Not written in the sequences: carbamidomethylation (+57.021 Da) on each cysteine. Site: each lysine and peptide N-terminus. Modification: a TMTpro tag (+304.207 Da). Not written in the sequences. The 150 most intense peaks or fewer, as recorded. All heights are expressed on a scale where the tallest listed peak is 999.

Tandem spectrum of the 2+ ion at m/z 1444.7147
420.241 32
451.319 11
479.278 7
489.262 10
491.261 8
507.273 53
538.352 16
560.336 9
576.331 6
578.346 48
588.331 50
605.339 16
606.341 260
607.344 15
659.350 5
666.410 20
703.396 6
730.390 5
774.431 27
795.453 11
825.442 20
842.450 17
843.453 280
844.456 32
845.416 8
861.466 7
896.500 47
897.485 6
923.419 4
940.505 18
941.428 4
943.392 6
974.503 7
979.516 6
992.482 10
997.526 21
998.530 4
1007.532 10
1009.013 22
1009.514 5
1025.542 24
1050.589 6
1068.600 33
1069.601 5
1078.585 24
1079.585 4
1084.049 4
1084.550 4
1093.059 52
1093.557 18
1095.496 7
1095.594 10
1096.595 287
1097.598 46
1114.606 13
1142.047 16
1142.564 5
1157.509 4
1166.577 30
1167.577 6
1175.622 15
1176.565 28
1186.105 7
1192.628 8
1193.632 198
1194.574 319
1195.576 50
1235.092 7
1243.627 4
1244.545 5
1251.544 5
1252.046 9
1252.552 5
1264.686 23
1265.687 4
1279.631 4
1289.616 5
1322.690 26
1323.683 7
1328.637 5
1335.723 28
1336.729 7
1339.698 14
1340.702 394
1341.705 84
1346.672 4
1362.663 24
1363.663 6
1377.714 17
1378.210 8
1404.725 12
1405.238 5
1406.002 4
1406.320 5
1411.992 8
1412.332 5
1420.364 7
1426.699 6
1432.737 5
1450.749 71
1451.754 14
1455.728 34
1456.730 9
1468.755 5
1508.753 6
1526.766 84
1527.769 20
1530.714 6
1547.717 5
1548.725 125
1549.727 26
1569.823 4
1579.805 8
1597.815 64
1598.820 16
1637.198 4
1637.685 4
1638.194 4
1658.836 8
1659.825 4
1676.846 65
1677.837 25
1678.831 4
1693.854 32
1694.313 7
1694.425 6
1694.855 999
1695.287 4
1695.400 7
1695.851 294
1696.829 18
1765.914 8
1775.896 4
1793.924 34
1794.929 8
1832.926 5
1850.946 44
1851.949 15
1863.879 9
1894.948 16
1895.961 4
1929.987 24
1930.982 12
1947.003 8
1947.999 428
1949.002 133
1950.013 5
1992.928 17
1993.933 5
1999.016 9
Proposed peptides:
1) DSVPAS[+79.9663]PGVPAADFPAETEQSK - 99%
Mods: phosphorylation on S6; Calculated mass: 2887.4138 Da; Share of listed intensity explained: 85%; Cleavages seen: 20 of 21; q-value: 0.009; Species: Mus musculus
Fragment assignments:
b1+: 420.241
y1+: 451.319
a2+: 479.278
b2-H2O+: 489.262
b2+: 507.273
y2+: 538.352
a3+: 578.346
b3-H2O+: 588.331
b3+: 606.341
b3+ isotope: 607.344
y3+: 666.410
b4+: 703.396
b5+: 774.431
y4+: 795.453
b6-H3PO4+: 843.453
b6-H3PO4+ isotope: 844.456
y5+: 896.500
b6-H2O+: 923.419
b7-H3PO4+: 940.505
b6+: 941.428
y16++: 974.503
b8-H3PO4+: 997.526
b8-H3PO4+ isotope: 998.530
y6-H2O+: 1007.532
y17-H3PO4++: 1009.013
y17-H3PO4++ isotope: 1009.514
y6+: 1025.542
y19-H3PO4++: 1093.059
y19-H3PO4++ isotope: 1093.557
b8+: 1095.496
y19++: 1142.047
a9+: 1166.577
a9+ isotope: 1167.577
y8-H2O+: 1175.622
b9-H2O+: 1176.565
y21-H3PO4++: 1186.105
y8+: 1193.632
b9+: 1194.574
b9+ isotope: 1195.576
y21++: 1235.092
b11-H3PO4+: 1264.686
b11-H3PO4+ isotope: 1265.687
y9-H2O+: 1322.690
y9-H2O+ isotope: 1323.683
b12-H3PO4+: 1335.723
b12-H3PO4+ isotope: 1336.729
y9+: 1340.702
y9+ isotope: 1341.705
b11+: 1362.663
b11+ isotope: 1363.663
b13-H3PO4+: 1450.749
b13-H3PO4+ isotope: 1451.754
y10+: 1455.728
y10+ isotope: 1456.730
y11-H2O+: 1508.753
y11+: 1526.766
y11+ isotope: 1527.769
b13-H2O+: 1530.714
b13+: 1548.725
b13+ isotope: 1549.727
y12-H2O+: 1579.805
y12+: 1597.815
y12+ isotope: 1598.820
y13-H2O+: 1676.846
y13-H2O+ isotope: 1677.837
y13-H2O+ 2nd isotope: 1678.831
y13+: 1694.855
y13+ isotope: 1695.851
b16-H3PO4+: 1765.914
y14+: 1793.924
y14+ isotope: 1794.929
y15-H2O+: 1832.926
y15+: 1850.946
y15+ isotope: 1851.949
b16+: 1863.879
b17-H3PO4+: 1894.948
b17-H3PO4+ isotope: 1895.961
y16-H2O+: 1929.987
y16-H2O+ isotope: 1930.982
y16+: 1947.999
y16+ isotope: 1949.002
y16+ 2nd isotope: 1950.013
b17+: 1992.928
b17+ isotope: 1993.933

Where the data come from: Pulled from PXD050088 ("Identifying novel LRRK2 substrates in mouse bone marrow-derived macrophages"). Sample from Mus musculus. The study asks how the Parkinson's disease-linked LRRK2 G2019S variant, and a kinase-dead D1994A mutant, change LRRK2 substrate phosphorylation in mouse bone marrow-derived macrophages after lysosomal damage. Wild-type and mutant macrophages, untreated or treated with LLOMe, were compared by TMTpro 16-plex proteomics and phosphoproteomics with four replicates per condition. Sample details: material: bone marrow-derived macrophages. Enzymatic digestion was performed using trypsin. Acquisition details: instrument Orbitrap Eclipse, fragmentation CID.